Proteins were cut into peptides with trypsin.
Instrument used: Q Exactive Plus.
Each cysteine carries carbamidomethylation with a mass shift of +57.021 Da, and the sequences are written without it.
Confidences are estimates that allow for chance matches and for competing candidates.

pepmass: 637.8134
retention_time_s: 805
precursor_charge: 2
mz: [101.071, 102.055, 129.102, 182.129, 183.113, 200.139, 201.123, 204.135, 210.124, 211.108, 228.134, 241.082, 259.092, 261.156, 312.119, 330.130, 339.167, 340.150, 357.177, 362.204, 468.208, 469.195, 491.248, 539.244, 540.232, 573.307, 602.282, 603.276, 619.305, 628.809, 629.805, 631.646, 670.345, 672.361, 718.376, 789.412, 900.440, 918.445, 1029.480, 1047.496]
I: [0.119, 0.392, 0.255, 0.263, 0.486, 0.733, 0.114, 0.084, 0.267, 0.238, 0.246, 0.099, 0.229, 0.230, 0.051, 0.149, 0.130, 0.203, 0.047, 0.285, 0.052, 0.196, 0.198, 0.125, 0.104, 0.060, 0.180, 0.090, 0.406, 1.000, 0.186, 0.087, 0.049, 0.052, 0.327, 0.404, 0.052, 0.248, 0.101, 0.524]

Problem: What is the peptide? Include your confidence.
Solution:
1) QVEEAVQETGGK - 99%

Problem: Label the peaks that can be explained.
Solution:
m/z 204.135: y2
m/z 261.156: y3
m/z 362.204: y4
m/z 491.248: y5
m/z 619.305: y6
m/z 718.376: y7
m/z 789.412: y8
m/z 918.445: y9
m/z 1047.496: y10
m/z 228.134: b2
m/z 357.177: b3
m/z 129.102: y1-18
m/z 602.282: y6-17
m/z 900.440: y9-18
m/z 1029.480: y10-18
m/z 210.124: b2-18
m/z 211.108: b2-17
m/z 339.167: b3-18
m/z 340.150: b3-17
m/z 468.208: b4-18
m/z 469.195: b4-17
m/z 539.244: b5-18
m/z 540.232: b5-17
m/z 101.071: a1
m/z 200.139: a2
m/z 628.809: p-18^2
m/z 241.082: int EE-18
m/z 259.092: int EE
m/z 312.119: int EEA-18
m/z 330.130: int EEA
m/z 102.055: imm. E

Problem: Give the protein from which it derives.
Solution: Guanine nucleotide-binding protein-like 3 homolog (NEZAVI_LOCUS13660, A0A9P0MV00), residues 166 to 177.

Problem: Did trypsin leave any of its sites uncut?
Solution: The peptide contains none.

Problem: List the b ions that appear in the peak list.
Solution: b2 and b3.

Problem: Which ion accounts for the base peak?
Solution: Ion p-18^2 is the peak at m/z 628.809: the whole peptide after loss of water.